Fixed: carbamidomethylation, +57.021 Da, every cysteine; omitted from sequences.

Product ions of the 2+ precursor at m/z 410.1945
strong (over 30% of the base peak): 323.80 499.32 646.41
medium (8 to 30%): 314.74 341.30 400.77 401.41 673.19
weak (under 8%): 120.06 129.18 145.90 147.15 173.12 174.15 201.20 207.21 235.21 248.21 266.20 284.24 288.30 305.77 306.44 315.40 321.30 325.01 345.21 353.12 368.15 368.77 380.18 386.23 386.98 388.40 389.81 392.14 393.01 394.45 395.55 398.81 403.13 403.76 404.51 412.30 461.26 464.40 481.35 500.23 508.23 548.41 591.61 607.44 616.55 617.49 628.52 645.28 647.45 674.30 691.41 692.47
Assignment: (ac)-MFSAGHK, probability 99%
Elemental formula: C36H54N10O10S | Calculated mass: 818.3745 Da | Precursor error: -0.1 ppm | Backbone bonds with an ion: 5 of 6
Peak annotations: 323.80 (y6^2), 646.41 (y6), 499.32 (y5), 401.41 (prec-18^2), 314.74 (y6-18^2), 673.19 (b6), 341.30 (y3), 174.15 (b1), 647.45 (y6 isotope), 120.06 (imm(F)), 321.30 (b2), 481.35 (y5-18), 461.26 (b4-18), 500.23 (y5 isotope), 147.15 (y1), 266.20 (y2-18), 284.24 (y2), 380.18 (a3), 674.30 (b6 isotope)

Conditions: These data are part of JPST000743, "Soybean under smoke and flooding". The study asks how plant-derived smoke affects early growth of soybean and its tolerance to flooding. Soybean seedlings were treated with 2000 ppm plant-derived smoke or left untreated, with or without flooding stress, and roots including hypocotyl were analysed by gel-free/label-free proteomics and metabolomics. Recorded for this sample: organism: Glycine max. enzyme=trypsin. The peptides were measured on LTQ Orbitrap. MS2 resolution: low (0.5 m/z tolerance).